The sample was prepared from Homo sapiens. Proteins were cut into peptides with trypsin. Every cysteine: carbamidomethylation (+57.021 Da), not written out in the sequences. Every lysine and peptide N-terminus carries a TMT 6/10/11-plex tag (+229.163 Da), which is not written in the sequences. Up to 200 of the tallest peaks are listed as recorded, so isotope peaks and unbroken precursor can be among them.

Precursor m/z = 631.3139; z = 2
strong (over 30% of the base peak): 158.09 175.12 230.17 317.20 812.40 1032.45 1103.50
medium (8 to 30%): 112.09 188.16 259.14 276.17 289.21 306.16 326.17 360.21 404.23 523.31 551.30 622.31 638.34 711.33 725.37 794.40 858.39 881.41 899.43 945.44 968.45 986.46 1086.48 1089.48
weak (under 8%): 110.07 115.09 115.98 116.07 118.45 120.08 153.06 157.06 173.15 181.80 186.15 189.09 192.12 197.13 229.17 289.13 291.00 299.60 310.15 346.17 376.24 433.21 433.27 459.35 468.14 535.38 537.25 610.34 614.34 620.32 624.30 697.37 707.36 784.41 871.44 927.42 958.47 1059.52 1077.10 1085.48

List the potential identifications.
SSFSSSSSTR
Assignment confidence: confident
Runners-up: none

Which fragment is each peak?
imm. R-NH3: 112.09
imm. F: 120.08
y1-NH3: 158.09
y1: 175.12
int(ST): 189.09
cleaved tag: 230.17
y2-NH3: 259.14
y2: 276.17
a1: 289.21
b1: 317.20
y3-NH3: 346.17
a2: 376.24
b2: 404.23
y4-NH3: 433.21
a3: 523.31
y5: 537.25
b3: 551.30
a4: 610.34
b4-H2O: 620.32
precursor-H2O++: 622.31
y6: 624.30
b4: 638.34
a5: 697.37
b5-H2O: 707.36
y7: 711.33
b5: 725.37
a6: 784.41
b6-H2O: 794.40
b6: 812.40
y8: 858.39
a7: 871.44
b7-H2O: 881.41
b7: 899.43
y9-H2O: 927.42
y9: 945.44
a8: 958.47
b8-H2O: 968.45
b8: 986.46

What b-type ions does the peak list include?
b1, b2, b3, b4, b5, b6, b7 and b8.

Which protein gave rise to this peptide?
Cyclin-T1 (CCNT1, O60563), residues 563 to 572.

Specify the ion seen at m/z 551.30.
m/z 551.30, ion b3, the first 3 residues (SSF), charge 1+.